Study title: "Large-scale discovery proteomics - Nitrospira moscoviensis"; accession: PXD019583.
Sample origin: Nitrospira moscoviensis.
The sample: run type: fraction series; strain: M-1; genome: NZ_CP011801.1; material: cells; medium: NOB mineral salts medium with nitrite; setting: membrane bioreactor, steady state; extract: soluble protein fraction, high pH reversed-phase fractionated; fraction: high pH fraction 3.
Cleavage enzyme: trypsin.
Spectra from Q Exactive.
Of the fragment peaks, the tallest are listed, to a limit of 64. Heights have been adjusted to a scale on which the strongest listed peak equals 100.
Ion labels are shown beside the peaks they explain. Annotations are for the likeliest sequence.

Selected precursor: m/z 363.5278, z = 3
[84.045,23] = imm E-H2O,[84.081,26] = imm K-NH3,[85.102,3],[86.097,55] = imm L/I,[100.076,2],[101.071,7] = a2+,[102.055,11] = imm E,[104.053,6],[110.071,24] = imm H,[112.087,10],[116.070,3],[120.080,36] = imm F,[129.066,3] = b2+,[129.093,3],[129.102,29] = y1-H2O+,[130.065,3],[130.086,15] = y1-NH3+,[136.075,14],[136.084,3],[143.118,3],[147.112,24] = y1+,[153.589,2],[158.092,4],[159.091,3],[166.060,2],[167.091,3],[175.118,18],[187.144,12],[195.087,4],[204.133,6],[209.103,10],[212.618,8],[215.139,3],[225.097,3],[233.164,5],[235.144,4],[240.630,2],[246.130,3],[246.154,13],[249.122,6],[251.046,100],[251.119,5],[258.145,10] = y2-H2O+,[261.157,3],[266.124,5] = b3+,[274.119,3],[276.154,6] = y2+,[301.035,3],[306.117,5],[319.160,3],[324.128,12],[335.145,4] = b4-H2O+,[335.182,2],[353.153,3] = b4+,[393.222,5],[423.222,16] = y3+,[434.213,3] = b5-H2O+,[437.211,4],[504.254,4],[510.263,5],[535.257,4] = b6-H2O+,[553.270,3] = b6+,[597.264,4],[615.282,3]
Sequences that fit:
1) AGHSVTLFEK (0.99)
PTMs: none | Molecular formula: C49H77N13O15 | Calculated mass: 1087.5662 Da | Error: -4.3 ppm | Bonds covered: 7 of 9 | Source protein: Glutamate synthase [NADPH] small chain (gltD, A0A0K2GGQ9) | Location: 167-176 | Measured neutral mass: 1087.562 Da | Order not fixed by the main ion series: A1-G2, V5-T6